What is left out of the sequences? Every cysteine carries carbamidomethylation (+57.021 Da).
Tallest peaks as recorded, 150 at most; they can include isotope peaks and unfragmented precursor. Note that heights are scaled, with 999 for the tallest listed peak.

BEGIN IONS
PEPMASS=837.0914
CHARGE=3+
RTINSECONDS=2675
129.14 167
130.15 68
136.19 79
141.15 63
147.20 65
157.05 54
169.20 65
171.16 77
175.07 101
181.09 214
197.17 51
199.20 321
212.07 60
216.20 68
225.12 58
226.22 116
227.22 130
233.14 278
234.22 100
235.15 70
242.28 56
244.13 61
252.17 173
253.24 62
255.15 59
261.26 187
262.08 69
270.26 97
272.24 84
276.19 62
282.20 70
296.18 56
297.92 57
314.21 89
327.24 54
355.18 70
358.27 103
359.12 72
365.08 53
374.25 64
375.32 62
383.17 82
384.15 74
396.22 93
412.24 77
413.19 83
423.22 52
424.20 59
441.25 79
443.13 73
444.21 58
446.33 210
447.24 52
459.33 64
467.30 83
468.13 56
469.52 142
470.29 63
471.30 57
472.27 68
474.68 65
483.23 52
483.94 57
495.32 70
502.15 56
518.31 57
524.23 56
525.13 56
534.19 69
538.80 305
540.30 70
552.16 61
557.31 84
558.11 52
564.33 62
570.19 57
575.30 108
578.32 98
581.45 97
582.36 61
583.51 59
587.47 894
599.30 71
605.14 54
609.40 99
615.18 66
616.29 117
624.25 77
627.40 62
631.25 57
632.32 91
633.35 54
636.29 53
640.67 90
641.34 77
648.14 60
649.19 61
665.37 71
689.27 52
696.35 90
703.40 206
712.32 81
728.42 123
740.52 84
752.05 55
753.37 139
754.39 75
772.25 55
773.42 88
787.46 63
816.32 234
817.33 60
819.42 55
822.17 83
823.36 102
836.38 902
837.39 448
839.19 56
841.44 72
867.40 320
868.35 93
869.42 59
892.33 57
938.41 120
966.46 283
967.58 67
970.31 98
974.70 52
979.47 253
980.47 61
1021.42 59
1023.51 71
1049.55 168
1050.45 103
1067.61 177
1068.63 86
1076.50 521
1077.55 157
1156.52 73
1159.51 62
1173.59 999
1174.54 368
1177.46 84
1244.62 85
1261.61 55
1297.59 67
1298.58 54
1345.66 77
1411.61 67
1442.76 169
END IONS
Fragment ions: y1-H2O = 157.05, y1 = 175.07, a2 = 199.20, b2 = 227.22, y2-NH3 = 255.15, y2 = 272.24, b3 = 314.21, y4 = 446.33, y4 M+1 = 447.24, b5 = 472.27, y9++ = 538.80, y5-H2O = 557.31, y5 = 575.30, y10++ = 587.47, b6 = 609.40, b7 = 696.35, y6 = 703.40, b8 = 753.37, b8 M+1 = 754.39, y7 = 816.32, y7 M+1 = 817.33, y15++ = 822.17, b9 = 867.40, b9 M+1 = 868.35, b10 = 966.46, b10 M+1 = 967.58, y8 = 979.47, y8 M+1 = 980.47, b11-H2O = 1049.55, b11-H2O M+1 = 1050.45, y9 = 1076.50, y9 M+1 = 1077.55, y10-NH3 = 1156.52, y10 = 1173.59, y10 M+1 = 1174.54, y11 = 1244.62, y12 = 1345.66, y13 = 1442.76
Rank 1: LLSASHSGNVTPTAPPYLQESSPR
Probability: 99%
Runners-up: -
Monoisotopic mass: 2508.2609 Da
Precursor mass error: -3.4 ppm
Explained intensity: 43%
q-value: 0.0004
Source protein: Type 2 phosphatidylinositol 4,5-bisphosphate 4-phosphatase (PIP4P2, Q8N4L2)
Protein's organism: Homo sapiens
Cleavage: one end was not made by the enzyme
Order not shown by the fragments: A4-S5

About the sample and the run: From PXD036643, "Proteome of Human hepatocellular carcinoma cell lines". Sample species: Homo sapiens. Recorded for this sample: run type: fraction series; strain: HCCLM3; material: cultured cells; health: hepatocellular carcinoma; medium: DMEM with 10% fetal bovine serum; extract: whole-cell lysate tryptic peptides, high-pH reversed-phase fractionated; fraction: 5. Protein cleavage by trypsin. Instrument used: Q Exactive HF. Fragmentation used: HCD. Fragment masses are of low resolution, good to about 0.5 m/z.